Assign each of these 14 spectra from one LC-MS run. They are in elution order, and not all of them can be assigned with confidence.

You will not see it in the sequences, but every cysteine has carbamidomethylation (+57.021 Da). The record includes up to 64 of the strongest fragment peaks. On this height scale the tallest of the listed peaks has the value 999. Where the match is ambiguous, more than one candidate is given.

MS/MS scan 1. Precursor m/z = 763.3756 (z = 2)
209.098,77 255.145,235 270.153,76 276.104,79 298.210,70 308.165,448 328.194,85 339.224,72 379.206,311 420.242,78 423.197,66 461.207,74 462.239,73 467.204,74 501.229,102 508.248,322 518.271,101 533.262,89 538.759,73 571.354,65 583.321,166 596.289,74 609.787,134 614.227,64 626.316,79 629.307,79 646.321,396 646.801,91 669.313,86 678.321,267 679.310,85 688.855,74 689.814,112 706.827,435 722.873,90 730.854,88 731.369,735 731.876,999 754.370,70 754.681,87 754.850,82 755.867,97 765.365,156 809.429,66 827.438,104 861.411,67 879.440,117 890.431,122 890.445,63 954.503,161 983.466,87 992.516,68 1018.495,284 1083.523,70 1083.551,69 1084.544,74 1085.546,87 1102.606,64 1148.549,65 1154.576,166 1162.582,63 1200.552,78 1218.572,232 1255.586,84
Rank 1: LGHAEQKDEM(ox)VPR (firm)
Modifications: oxidation on M10; Molecular formula: C63H104N20O22S; Explained intensity: 64%; Organism: Mus musculus
Peak annotations: 255.145 y2-NH3+, 308.165 b3+, 379.206 b4+, 501.229 y8-NH3++, 508.248 b5+, 518.271 y4+, 583.321 y5-CH4SO+, 609.787 y10++, 629.307 y5-H2O+, 646.321 y11-CH4SO++, 669.313 y11-H2O++, 678.321 y11++, 706.827 y12++, 731.369 precursor-CH4SO++, 731.876 precursor-CH4SO++ isotope, 754.370 precursor-H2O++, 754.850 precursor-NH3++, 861.411 b8-H2O+, 879.440 b8+, 890.445 y7+, 1018.495 y8+, 1154.576 y10-CH4SO+, 1200.552 y10-H2O+, 1218.572 y10+

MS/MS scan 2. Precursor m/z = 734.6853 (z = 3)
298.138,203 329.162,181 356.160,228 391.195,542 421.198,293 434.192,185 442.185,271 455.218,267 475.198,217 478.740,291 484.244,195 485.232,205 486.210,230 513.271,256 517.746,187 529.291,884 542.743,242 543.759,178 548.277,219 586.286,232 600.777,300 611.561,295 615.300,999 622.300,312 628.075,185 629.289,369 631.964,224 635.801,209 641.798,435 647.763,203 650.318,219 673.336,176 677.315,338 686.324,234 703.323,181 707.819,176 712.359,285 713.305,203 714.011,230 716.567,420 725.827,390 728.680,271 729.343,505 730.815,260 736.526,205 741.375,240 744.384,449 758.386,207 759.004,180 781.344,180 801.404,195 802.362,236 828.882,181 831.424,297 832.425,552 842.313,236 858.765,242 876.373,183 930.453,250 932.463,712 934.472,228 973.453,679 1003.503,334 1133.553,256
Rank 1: SEKPAQSASSPEATSGSAGPVEK (good)
Modifications: none; Molecular formula: C90H148N26O38; Explained intensity: 39%; Organism: Mus musculus
Peak annotations: 298.138 int(PEA), 391.195 b8-H2O++, 513.271 b5+, 529.291 y5+, 615.300 y13++, 635.801 b13++, 650.318 y14-NH3++, 677.315 b14-H2O++, 686.324 b14++, 728.680 precursor-H2O+++, 729.343 y16-NH3++, 744.384 y8+, 828.882 b18-NH3++, 831.424 y9+, 932.463 y10+, 973.453 b10+, 1003.503 y11+

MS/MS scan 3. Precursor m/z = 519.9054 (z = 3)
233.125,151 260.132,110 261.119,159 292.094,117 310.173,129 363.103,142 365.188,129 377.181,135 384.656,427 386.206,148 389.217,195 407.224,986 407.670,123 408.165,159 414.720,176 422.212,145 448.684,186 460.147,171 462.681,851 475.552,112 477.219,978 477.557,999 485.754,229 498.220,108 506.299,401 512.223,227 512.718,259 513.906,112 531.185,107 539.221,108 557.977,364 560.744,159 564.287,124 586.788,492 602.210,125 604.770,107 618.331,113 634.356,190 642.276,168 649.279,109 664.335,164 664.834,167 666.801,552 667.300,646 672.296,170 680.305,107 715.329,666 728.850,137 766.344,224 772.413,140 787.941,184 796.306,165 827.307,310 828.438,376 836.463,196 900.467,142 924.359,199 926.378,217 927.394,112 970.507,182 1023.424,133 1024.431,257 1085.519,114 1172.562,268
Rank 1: GAPCSDAAGHQVPYK (firm)
Modifications: only the fixed ones; Molecular formula: C66H100N20O22S; Explained intensity: 58%; Organism: Mus musculus
Peak annotations: 310.173 y2+, 386.206 y6++, 389.217 y3-H2O+, 407.224 y3+, 414.720 y7++, 422.212 int(GHQV), 460.147 int(PCSD), 462.681 b10++, 477.219 y13+++, 477.557 y13+++ isotope, 485.754 y9++, 506.299 y4+, 513.906 precursor-H2O+++, 531.185 int(PCSDA), 586.788 y11++, 634.356 y5+, 666.801 y12++, 667.300 y12++ isotope, 715.329 y13++, 828.438 y7+, 924.359 b10+, 970.507 y9+, 1085.519 y10+, 1172.562 y11+

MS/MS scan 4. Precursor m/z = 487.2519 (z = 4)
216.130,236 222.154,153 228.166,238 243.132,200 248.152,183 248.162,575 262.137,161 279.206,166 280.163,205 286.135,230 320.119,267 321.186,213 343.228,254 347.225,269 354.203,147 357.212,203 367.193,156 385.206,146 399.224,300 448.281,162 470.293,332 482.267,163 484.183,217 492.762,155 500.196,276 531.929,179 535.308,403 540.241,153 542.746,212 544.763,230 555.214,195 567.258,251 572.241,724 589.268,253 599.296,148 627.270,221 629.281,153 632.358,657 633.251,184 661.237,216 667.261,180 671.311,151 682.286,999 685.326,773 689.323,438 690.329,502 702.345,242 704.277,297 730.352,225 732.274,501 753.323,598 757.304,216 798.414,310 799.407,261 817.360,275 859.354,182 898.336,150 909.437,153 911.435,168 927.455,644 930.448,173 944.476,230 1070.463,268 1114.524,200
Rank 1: VKELLANRDDCPSTVTK (good)
Modifications: only the fixed ones; Molecular formula: C81H140N24O29S; Explained intensity: 17%; Organism: Mus musculus
Peak annotations: 216.130 y4-NH3++, 248.162 y2+, 347.225 y3+, 357.212 b3+, 448.281 y4+, 470.293 b4+, 535.308 y5+, 632.358 y6+, 730.352 y13-NH3++

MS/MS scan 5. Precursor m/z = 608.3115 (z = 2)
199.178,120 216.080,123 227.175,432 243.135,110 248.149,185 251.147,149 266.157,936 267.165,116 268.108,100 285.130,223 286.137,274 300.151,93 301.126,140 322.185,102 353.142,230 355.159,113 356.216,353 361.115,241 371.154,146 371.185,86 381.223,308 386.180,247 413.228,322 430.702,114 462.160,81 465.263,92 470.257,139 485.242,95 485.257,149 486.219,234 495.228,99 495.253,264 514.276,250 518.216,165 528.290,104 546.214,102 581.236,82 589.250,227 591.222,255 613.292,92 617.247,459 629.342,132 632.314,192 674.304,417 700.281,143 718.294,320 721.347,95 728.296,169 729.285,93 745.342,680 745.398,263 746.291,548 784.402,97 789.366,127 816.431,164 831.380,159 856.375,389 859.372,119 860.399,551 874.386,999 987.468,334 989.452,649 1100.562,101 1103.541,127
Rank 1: LLEACTFHKP (firm)
Modifications: only the fixed ones; Molecular formula: C55H86N14O15S; Explained intensity: 30%; Organism: Bos taurus
Peak annotations: 199.178 a2+, 227.175 b2+, 356.216 b3+, 361.115 int(EAC), 381.223 y3+, 386.180 y6-H2O++, 413.228 int(FHK), 430.702 y7++, 462.160 int(EACT), 486.219 y8-H2O++, 495.228 y8++, 514.276 int(TFHK), 528.290 y4+, 546.214 int(CTFH), 629.342 y5+, 789.366 y6+, 860.399 y7+, 989.452 y8+, 1100.562 b9+

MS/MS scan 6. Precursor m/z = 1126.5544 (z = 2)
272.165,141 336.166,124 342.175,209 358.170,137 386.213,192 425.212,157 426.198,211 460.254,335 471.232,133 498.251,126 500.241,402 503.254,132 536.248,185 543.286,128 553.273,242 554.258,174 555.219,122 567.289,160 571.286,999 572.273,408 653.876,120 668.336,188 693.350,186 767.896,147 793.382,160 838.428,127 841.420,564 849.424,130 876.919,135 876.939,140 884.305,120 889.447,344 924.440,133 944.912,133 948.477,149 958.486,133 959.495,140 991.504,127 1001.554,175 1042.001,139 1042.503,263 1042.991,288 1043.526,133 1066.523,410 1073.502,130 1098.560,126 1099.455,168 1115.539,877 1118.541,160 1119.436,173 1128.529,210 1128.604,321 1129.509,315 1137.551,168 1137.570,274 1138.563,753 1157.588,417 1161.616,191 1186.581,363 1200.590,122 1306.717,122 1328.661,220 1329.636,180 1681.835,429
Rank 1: TQQAAAPQQAAAPEPTSAFNPR (good)
Modifications: none; Molecular formula: C96H150N30O33; Explained intensity: 45%; Organism: Mus musculus
Peak annotations: 342.175 int(QAAA), 358.170 b3+, 386.213 y3+, 425.212 int(APQQ), 500.241 b5+, 543.286 a6+, 553.273 b6-H2O+, 554.258 b6-NH3+, 567.289 int(PQQAAA), 571.286 b6+, 668.336 b7+, 841.420 y16++, 876.939 y17++, 889.447 y8+, 924.440 b9+, 1066.523 b11+, 1115.539 y10+, 1137.570 b12+, 1186.581 y11+, 1328.661 y13+, 1681.835 y16+

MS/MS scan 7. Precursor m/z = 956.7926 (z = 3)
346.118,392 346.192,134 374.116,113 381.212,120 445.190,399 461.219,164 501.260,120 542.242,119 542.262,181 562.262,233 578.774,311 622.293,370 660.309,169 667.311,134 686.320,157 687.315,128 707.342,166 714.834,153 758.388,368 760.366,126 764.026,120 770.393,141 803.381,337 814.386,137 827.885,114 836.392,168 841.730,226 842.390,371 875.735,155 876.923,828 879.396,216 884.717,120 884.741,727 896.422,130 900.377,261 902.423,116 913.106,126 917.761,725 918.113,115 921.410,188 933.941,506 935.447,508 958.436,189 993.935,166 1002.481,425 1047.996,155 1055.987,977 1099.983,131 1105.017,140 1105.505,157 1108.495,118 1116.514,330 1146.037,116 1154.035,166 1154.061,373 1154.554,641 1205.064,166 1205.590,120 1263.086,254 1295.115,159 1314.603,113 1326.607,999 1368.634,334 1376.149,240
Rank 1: KKPSEGEEEAASAGGPQVNPM(ox)PVTDEVV (good)
Modifications: oxidation on M21; Molecular formula: C120H194N32O47S; Explained intensity: 48%; Organism: Mus musculus
Peak annotations: 346.192 y3+, 445.190 int(VTDE), 461.219 y4+, 542.242 int(PVTDE), 542.262 int(PM(ox)PVT), 562.262 y5+, 578.774 b11++, 622.293 b12++, 686.320 b14++, 714.834 b15++, 758.388 y7+, 876.923 b18++, 933.941 b19++, 1002.481 y9+, 1055.987 b21++, 1116.514 y10+, 1154.061 b23++, 1154.554 b23++ isotope, 1314.603 b13+, 1326.607 b26++, 1376.149 b27++

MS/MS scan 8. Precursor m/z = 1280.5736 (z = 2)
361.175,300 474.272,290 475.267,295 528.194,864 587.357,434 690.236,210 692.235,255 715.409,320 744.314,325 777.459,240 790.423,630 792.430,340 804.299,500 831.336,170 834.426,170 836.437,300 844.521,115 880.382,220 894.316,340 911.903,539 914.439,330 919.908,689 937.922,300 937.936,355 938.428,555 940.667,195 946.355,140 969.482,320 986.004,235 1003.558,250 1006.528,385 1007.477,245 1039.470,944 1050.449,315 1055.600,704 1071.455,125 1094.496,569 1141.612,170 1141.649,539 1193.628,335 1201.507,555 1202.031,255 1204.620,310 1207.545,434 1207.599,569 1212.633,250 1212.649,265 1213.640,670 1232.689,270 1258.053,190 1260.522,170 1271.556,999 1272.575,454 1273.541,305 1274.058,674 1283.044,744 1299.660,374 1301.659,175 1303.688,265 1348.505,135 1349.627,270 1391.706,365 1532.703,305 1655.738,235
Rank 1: DSDQVAQSDGEESPAAEEQLLGER (good)
Modifications: none; Molecular formula: C102H162N30O47; Explained intensity: 17%; Organism: Mus musculus
Peak annotations: 474.272 y4+, 528.194 b5-NH3+, 587.357 y5+, 715.409 y6+, 744.314 b7+, 831.336 b8+, 1212.633 y11+, 1271.556 precursor-H2O++, 1299.660 y12+, 1348.505 b13+

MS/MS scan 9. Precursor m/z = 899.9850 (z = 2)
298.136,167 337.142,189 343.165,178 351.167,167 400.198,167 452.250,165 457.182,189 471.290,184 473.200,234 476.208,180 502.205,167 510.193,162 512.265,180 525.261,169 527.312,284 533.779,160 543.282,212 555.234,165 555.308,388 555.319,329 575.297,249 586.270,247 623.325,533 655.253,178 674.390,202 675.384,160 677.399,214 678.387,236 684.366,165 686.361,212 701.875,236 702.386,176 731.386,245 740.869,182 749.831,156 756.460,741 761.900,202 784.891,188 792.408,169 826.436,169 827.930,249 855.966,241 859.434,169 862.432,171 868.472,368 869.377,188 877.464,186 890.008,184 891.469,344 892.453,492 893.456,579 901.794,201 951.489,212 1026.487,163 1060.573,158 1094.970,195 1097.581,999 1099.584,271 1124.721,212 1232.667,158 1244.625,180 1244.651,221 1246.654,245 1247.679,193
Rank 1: LVDNIFPEDPKDGLVK (tentative)
Peak annotations: 555.319 b5+, 674.390 a6+, 684.366 b6-H2O+, 702.386 b6+, 756.460 y7+, 891.469 precursor-NH3++, 1097.581 y10+, 1244.651 y11+

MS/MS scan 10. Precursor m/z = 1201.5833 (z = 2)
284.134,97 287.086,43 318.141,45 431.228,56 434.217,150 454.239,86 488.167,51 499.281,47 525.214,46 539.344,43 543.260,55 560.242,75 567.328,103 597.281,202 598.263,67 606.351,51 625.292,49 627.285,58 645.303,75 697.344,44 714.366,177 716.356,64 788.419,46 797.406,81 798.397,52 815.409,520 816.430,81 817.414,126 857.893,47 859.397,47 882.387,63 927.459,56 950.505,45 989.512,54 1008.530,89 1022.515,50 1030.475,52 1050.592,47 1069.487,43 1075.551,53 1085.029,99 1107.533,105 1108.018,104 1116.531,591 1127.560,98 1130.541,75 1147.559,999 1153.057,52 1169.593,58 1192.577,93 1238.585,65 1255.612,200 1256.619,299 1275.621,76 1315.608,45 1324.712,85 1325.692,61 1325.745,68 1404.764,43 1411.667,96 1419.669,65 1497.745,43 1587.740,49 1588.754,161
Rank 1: VAPWIM(ox)TPNTQPPQEVYVCR (good)
Modifications: oxidation on M6; Molecular formula: C107H164N28O31S2; Explained intensity: 61%; Organism: Mus musculus
Peak annotations: 434.217 y3+, 454.239 b4+, 567.328 b5+, 597.281 y4+, 645.303 int(PWIM(ox)T), 714.366 b6+, 716.356 int(PQEVYV), 797.406 b7-H2O+, 815.409 b7+, 1107.533 y18-H2O++, 1108.018 y18-NH3++, 1116.531 y18++, 1127.560 b10+, 1130.541 y9-NH3+, 1147.559 y9+, 1192.577 precursor-H2O++, 1238.585 b11-NH3+, 1255.612 b11+, 1256.619 b11+ isotope, 1275.621 y10+, 1587.740 y13+

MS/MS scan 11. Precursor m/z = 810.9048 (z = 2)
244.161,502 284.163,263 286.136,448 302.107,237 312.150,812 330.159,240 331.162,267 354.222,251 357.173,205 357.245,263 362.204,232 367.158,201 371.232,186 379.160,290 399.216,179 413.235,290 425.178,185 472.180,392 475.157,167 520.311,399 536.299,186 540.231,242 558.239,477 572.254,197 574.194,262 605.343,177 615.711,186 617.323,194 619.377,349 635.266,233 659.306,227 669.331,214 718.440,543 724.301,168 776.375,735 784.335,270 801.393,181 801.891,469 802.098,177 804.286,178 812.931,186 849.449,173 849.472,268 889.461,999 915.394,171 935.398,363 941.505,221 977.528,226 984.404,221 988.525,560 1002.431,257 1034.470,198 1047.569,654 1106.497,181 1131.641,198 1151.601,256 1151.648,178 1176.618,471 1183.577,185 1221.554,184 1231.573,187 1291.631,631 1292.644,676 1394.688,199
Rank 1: DTLDEDDVVVYIPK (firm)
Modifications: none; Molecular formula: C72H113N15O27; Explained intensity: 37%; Organism: Mus musculus
Peak annotations: 244.161 y2+, 312.150 b3-H2O+, 330.159 b3+, 357.245 y3+, 362.204 int(VVY), 413.235 int(DVVV), 520.311 y4+, 619.377 y5+, 718.440 y6+, 801.891 precursor-H2O++, 804.286 b7+, 984.404 b9-H2O+, 1002.431 b9+, 1047.569 y9+, 1176.618 y10+, 1291.631 y11+, 1292.644 y11+ isotope

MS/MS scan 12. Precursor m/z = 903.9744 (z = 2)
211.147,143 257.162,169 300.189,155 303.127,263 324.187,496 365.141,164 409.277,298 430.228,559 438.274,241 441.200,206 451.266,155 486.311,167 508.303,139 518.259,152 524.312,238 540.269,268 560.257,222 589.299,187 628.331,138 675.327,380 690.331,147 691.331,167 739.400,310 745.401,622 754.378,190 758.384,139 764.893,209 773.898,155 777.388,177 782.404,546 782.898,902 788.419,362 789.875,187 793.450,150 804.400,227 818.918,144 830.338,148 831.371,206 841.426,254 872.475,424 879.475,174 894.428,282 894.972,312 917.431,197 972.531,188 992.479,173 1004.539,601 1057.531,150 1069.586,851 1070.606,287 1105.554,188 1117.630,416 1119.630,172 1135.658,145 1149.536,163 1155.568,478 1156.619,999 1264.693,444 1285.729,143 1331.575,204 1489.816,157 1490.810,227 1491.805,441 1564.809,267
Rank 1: LGM(ox)PQFLSTEAQSLLR (good)
Modifications: oxidation on M3; Molecular formula: C79H131N21O25S; Explained intensity: 17%; Organism: Mus musculus
Peak annotations: 690.331 b6+, 745.401 y13++, 818.918 y14++, 894.972 precursor-H2O++, 1004.539 y9+, 1117.630 y10+, 1264.693 y11+, 1489.816 y13+, 1490.810 y13+ isotope

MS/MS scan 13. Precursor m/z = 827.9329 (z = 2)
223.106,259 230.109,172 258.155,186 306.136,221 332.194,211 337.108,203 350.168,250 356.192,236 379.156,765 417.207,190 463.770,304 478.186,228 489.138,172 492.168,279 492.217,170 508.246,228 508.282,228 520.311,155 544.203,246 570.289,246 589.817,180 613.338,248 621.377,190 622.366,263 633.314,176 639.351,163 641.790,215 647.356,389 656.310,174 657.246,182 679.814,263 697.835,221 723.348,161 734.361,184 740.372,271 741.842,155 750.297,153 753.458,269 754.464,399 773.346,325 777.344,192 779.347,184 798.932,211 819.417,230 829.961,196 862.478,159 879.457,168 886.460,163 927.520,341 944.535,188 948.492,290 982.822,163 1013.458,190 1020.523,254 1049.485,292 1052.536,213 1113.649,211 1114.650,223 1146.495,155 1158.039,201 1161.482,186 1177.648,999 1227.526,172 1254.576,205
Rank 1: SYQVPM(ox)LAQLSVFR (good)
Modifications: oxidation on M6; Molecular formula: C75H119N19O21S; Explained intensity: 17%; Organism: Mus musculus
Peak annotations: 223.106 a2+, 379.156 b3+, 508.282 y4+, 621.377 y5+, 819.417 precursor-NH3++, 1177.648 y10+

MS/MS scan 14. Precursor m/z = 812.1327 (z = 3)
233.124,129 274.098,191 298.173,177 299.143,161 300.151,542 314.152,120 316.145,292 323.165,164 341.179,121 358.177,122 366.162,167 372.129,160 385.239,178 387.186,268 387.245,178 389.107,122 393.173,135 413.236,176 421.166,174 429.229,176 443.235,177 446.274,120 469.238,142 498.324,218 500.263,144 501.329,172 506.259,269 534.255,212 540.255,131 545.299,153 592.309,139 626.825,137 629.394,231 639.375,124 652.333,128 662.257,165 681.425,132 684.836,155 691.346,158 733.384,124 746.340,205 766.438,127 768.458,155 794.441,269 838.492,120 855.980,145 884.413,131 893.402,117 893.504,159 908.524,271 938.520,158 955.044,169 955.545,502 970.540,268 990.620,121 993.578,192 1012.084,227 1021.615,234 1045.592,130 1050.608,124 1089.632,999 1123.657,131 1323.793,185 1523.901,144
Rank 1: LGEIISLDASITVTLAAHQAIGLK (good)
Modifications: none; Molecular formula: C109H188N28O34; Explained intensity: 19%; Organism: Mus musculus
Peak annotations: 300.151 b3+, 385.239 a4+, 413.236 b4+, 501.329 y5+, 629.394 y6+, 766.438 y7+, 908.524 y9+, 955.044 y19++, 1021.615 y10+, 1050.608 b21-H2O++, 1123.657 y22-H2O++

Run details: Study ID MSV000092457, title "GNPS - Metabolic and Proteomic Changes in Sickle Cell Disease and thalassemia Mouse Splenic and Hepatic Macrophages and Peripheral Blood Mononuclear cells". The biological material was derived from Mus musculus. Experimental condition: material: spleen macrophages; health: beta-thalassemia; genotype: Hbbth3/+ (heterozygous beta1/beta2 globin deletion). The proteins underwent trypsin digestion. Measurements were performed with timsTOF Pro 2 as the instrument.